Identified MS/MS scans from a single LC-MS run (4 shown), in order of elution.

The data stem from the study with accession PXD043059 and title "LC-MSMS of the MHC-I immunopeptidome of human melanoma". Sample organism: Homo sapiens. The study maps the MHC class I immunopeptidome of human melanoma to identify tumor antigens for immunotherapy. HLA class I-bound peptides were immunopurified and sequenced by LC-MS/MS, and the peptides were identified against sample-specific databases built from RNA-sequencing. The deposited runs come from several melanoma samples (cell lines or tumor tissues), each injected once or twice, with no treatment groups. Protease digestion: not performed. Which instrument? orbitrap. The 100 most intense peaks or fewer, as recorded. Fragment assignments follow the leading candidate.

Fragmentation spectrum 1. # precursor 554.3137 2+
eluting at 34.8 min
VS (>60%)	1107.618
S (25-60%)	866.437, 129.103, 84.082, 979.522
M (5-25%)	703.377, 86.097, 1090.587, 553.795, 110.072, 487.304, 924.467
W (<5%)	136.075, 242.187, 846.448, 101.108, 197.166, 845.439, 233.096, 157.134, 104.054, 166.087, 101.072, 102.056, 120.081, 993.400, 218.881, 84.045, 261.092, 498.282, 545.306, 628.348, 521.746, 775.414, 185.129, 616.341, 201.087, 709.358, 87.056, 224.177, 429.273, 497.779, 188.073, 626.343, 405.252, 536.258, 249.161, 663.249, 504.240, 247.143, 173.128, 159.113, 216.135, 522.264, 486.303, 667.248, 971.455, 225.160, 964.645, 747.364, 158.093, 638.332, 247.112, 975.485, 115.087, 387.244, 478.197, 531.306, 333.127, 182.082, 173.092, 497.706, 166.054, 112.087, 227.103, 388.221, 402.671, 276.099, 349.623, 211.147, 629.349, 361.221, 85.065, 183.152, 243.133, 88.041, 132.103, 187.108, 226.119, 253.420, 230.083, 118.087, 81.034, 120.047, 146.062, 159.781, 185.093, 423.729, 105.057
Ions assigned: 132.103 [y1 +I], 487.304 [y4 +QRA], 616.341 [y5 +E], 703.377 [y6 +S], 866.437 [y7 +Y], 979.522 [y8 +L], 242.187 [b2 +KL], 405.252 [b3 +Y], 185.129 [y2-H2O], 224.177 [b2-H2O], 225.160 [b2-NH3], 387.244 [b3-H2O], 388.221 [b3-NH3], 101.108 [a1], 545.306 [precursor-H2O 2+], 1107.618 [precursor], 84.045 [imm(E-H2O)], 84.082 [imm(K-NH3)], 86.097 [imm(L/I)], 101.072 [imm(Q)], 102.056 [imm(E)], 112.087 [imm(R-NH3)], 136.075 [imm(Y)]
Likeliest peptide: KLYSEQRAI (prob. 0.99)

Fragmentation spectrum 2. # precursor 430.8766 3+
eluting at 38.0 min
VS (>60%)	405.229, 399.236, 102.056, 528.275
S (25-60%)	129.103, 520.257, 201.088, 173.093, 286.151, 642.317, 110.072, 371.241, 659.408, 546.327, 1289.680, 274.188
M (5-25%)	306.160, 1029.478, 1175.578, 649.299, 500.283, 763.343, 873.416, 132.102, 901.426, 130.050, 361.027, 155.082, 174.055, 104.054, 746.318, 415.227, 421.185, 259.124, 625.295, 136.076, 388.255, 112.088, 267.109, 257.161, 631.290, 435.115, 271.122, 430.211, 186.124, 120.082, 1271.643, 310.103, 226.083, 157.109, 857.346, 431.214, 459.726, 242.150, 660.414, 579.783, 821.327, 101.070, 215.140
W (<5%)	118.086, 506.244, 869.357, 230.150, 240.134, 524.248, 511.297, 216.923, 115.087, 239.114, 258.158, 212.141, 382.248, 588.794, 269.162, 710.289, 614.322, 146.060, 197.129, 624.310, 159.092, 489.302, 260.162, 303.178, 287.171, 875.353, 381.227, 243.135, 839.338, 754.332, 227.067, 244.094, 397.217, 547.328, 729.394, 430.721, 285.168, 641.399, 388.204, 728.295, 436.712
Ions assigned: 118.086 [y1 +V], 274.188 [y2 +R], 405.229 [y3 +M], 520.257 [y4 +D], 649.299 [y5 +E], 763.343 [y6 +N], 286.151 [b2 +RE], 399.236 [b3 +I], 528.275 [b4 +E], 642.317 [b5 +N], 257.161 [y2-NH3], 388.204 [y3-NH3], 631.290 [y5-H2O], 746.318 [y6-NH3], 875.353 [y7-NH3], 381.227 [b3-H2O], 624.310 [b5-H2O], 625.295 [b5-NH3], 754.332 [b6-NH3], 869.357 [b7-NH3], 258.158 [a2], 371.241 [a3], 500.283 [a4], 215.140 [internal-EI-CO], 226.083 [internal-EN-H2O], 243.135 [internal-EI], 244.094 [internal-EN], 102.056 [imm(E)], 104.054 [imm(M)], 112.088 [imm(R-NH3)]
Likeliest peptide: REIENEDMRV (prob. 0.99)

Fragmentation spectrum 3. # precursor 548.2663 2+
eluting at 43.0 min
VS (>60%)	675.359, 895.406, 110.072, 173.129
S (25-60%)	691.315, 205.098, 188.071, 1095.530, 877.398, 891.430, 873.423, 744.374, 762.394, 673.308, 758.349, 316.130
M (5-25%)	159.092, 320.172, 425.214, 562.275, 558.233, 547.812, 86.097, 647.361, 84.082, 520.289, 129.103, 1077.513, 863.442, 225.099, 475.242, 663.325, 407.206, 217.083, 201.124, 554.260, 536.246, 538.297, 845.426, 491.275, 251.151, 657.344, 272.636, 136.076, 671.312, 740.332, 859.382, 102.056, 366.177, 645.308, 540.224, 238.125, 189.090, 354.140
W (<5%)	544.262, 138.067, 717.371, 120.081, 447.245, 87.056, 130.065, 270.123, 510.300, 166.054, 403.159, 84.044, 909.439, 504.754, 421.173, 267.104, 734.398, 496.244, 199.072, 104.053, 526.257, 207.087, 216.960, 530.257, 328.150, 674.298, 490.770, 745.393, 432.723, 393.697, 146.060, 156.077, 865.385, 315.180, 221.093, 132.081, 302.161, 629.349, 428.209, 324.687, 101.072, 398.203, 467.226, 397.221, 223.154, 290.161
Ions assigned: 205.098 [y1 +W], 421.173 [y3 +SE], 558.233 [y4 +H], 671.312 [y5 +I], 758.349 [y6 +S], 895.406 [y7 +H], 504.754 [y8 2+ +L], 201.124 [b2 +SL], 425.214 [b4 +HS], 538.297 [b5 +I], 675.359 [b6 +H], 762.394 [b7 +S], 891.430 [b8 +E], 316.130 [y2-H2O], 403.159 [y3-H2O], 540.224 [y4-H2O], 740.332 [y6-H2O], 877.398 [y7-H2O], 320.172 [b3-H2O], 407.206 [b4-H2O], 520.289 [b5-H2O], 657.344 [b6-H2O], 744.374 [b7-H2O], 873.423 [b8-H2O], 173.129 [a2], 397.221 [a4], 647.361 [a6], 734.398 [a7], 863.442 [a8], 1095.530 [precursor], 199.072 [internal-SE-H2O], 207.087 [internal-HS-H2O], 217.083 [internal-SE], 223.154 [internal-LH-CO], 225.099 [internal-HS], 251.151 [internal-LH], 354.140 [internal-HSE], 467.226 [internal-IHSE], 475.242 [internal-HSIH], 84.044 [imm(E-H2O)], 86.097 [imm(L/I)], 102.056 [imm(E)], 110.072 [imm(H)], 159.092 [imm(W)]
Likeliest peptide: SLHSIHSEW (prob. 0.99)

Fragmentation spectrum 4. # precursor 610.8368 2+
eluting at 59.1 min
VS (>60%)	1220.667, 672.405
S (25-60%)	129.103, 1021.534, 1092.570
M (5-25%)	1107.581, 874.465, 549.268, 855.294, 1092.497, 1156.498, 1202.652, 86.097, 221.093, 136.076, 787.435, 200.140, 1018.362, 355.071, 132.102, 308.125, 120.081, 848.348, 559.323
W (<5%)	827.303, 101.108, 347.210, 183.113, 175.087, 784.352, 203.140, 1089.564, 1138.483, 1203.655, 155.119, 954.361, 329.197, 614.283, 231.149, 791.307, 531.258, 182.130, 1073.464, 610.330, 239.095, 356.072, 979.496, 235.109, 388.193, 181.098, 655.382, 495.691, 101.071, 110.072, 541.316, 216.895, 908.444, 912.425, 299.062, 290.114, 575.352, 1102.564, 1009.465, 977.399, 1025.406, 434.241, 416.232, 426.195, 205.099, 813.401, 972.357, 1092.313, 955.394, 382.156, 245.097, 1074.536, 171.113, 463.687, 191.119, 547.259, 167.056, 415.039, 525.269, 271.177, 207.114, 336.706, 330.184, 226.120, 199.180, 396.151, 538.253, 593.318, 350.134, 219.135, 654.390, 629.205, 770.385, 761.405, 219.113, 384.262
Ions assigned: 132.102 [y1 +L], 575.352 [y5], 672.405 [y6 +P], 336.706 [y6 2+], 787.435 [y7 +D], 874.465 [y8 +S], 1021.534 [y9 +F], 1092.570 [y10 +A], 200.140 [b2 +KA], 347.210 [b3 +F], 434.241 [b4 +S], 549.268 [b5 +D], 1089.564 [b10], 271.177 [y2-NH3], 384.262 [y3-NH3], 654.390 [y6-H2O], 655.382 [y6-NH3], 182.130 [b2-H2O], 183.113 [b2-NH3], 329.197 [b3-H2O], 330.184 [b3-NH3], 416.232 [b4-H2O], 531.258 [b5-H2O], 101.108 [a1], 1220.667 [precursor], 191.119 [internal-AF-CO], 207.114 [internal-FS-CO], 219.113 [internal-AF], 235.109 [internal-FS], 350.134 [internal-FSD], 86.097 [imm(L/I)], 120.081 [imm(F)]
Likeliest peptide: KAFSDPSSLRL (prob. 0.99)